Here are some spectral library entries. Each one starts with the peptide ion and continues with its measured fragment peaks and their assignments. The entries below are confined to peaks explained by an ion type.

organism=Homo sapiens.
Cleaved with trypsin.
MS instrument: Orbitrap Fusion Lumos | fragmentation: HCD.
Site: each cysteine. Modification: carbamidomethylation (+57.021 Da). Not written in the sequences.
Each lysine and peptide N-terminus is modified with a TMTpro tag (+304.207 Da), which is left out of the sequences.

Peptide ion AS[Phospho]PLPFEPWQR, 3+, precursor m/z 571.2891
175.119(8%) "y_1"
217.133(26%) "PF-CO internal"
245.128(17%) "PF internal"
293.658(4%) "y_4²⁺"
305.214(3%) "intact tag"
374.171(11%) "PFE internal"
376.251(6%) "b_1"
412.197(3%) "PWQ internal"
445.273(42%) "b_2-H3PO4"
480.239(15%) "y_7²⁺"
542.325(17%) "b_3-H3PO4"
543.249(5%) "b_2"
569.282(8%) "y_4-NH3"
586.308(60%) "y_4"
655.409(19%) "b_4-H3PO4"
697.340(4%) "y_5-H2O"
715.351(25%) "y_5"
725.391(15%) "a_4"
753.386(16%) "b_4"
862.418(33%) "y_6"
959.470(100%) "y_7"
Assignment confidence: 0.99

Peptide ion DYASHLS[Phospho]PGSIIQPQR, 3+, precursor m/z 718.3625
110.071(27%) "H immonium"
175.118(8%) "y_1"
305.213(7%) "intact tag"
383.203(9%) "y_3-NH3"
400.229(18%) "y_3"
420.241(12%) "b_1"
430.714(13%) "b_5-H2O²⁺"
439.719(31%) "b_5²⁺"
496.261(6%) "b_6²⁺"
528.288(9%) "y_4"
530.772(57%) "b_7-H3PO4²⁺"
641.372(14%) "y_5"
654.342(17%) "b_3"
685.702(75%) "parent-H3PO4³⁺"
691.308(6%) "b_10-H2O²⁺"
723.363(17%) "b_4-H2O"
741.373(50%) "b_4"
754.456(7%) "y_6"
841.487(9%) "y_7"
850.437(6%) "a_5"
878.431(12%) "b_5"
898.508(18%) "y_8"
995.561(100%) "y_9"
1064.583(34%) "y_10-H3PO4"
1177.665(29%) "y_11-H3PO4"
Assignment confidence: 0.99

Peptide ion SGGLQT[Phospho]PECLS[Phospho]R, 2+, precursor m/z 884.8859
175.118(12%) "y_1"
305.213(10%) "intact tag"
357.223(9%) "y_3-H3PO4"
392.245(15%) "b_1"
506.288(8%) "b_3"
517.253(20%) "y_4-H3PO4"
619.372(19%) "b_4"
743.348(100%) "y_6-H3PO4"
747.430(19%) "b_5"
830.467(92%) "b_6-H3PO4"
835.896(9%) "parent-H3PO4²⁺"
841.325(15%) "y_6"
Assignment confidence: 0.99

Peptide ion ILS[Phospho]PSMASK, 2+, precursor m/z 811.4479
305.213(7%) "intact tag"
390.303(9%) "a_1"
418.297(21%) "b_1"
451.319(7%) "y_1"
531.382(8%) "b_2"
538.351(9%) "y_2"
600.403(28%) "b_3-H3PO4"
609.387(7%) "y_3"
740.427(5%) "y_4"
762.457(100%) "parent-H3PO4²⁺"
827.459(2%) "y_5"
906.500(3%) "y_6-H2O"
915.527(2%) "b_6-H3PO4"
924.512(31%) "y_6"
986.564(4%) "b_7-H3PO4"
993.533(7%) "y_7-H3PO4"
1073.595(2%) "b_8-H3PO4"
1106.616(15%) "y_8-H3PO4"
Assignment confidence: 0.99

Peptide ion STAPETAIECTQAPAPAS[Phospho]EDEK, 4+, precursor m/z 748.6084
141.102(9%) "AP-CO internal"
169.097(11%) "AP internal"
227.102(8%) "PE internal"
390.144(11%) "CTQ internal"
451.319(50%) "y_1"
531.275(100%) "y_7-H3PO4²⁺"
564.331(88%) "b_3"
580.263(33%) "y_7²⁺"
580.362(28%) "y_2"
615.320(26%) "y_9-H3PO4²⁺"
650.838(12%) "y_10-H3PO4²⁺"
695.389(23%) "y_3"
790.425(26%) "b_5"
873.462(10%) "b_6-H2O"
891.473(17%) "b_6"
893.451(16%) "y_5-H3PO4"
944.499(11%) "b_7-H2O"
962.509(60%) "b_7"
964.489(11%) "y_6-H3PO4"
1061.541(50%) "y_7-H3PO4"
1075.593(27%) "b_8"
1132.576(8%) "y_8-H3PO4"
1204.635(22%) "b_9"
1229.630(41%) "y_9-H3PO4"
Assignment confidence: 0.99